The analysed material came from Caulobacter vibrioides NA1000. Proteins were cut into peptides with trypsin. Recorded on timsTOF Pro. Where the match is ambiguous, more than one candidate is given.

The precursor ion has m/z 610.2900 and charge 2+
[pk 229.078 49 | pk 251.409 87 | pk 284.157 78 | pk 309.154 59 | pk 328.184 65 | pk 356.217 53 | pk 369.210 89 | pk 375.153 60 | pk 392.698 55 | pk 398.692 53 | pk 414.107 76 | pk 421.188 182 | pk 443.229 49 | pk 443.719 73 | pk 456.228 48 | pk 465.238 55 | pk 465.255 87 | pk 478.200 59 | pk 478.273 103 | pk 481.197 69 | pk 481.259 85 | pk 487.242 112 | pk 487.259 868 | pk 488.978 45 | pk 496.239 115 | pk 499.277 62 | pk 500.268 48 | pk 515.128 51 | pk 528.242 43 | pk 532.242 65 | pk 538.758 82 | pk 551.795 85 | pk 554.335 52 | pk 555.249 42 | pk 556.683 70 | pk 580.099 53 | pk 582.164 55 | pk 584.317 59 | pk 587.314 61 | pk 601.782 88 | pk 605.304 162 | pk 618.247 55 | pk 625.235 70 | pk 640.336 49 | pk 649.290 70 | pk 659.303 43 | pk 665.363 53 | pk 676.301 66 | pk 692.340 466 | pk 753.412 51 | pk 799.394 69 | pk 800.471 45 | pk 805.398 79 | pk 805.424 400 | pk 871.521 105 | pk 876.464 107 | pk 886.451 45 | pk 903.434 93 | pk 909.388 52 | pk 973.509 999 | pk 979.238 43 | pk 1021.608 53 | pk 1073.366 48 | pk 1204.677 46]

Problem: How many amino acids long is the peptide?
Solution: Length: 11 residues.

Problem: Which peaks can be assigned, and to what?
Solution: {"421.19": "y3", "605.30": "y5", "692.34": "y6", "805.42": "y7", "876.46": "y8", "973.51": "y9", "487.26": "y9^2", "528.24": "b5", "799.39": "b8", "601.78": "prec-17^2", "369.21": "internal-PALS"}

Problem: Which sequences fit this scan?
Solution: {"DMPALSALMDR": "almost certain"}

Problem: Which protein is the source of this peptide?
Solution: Acetyltransferase (CCNA_01147, A0A0H3C785), residues 18 to 28.

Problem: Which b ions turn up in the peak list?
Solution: b5 and b8.

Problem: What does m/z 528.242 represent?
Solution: m/z 528.242 is assigned as b5, that is, the first 5 residues (DMPAL), charge 1+.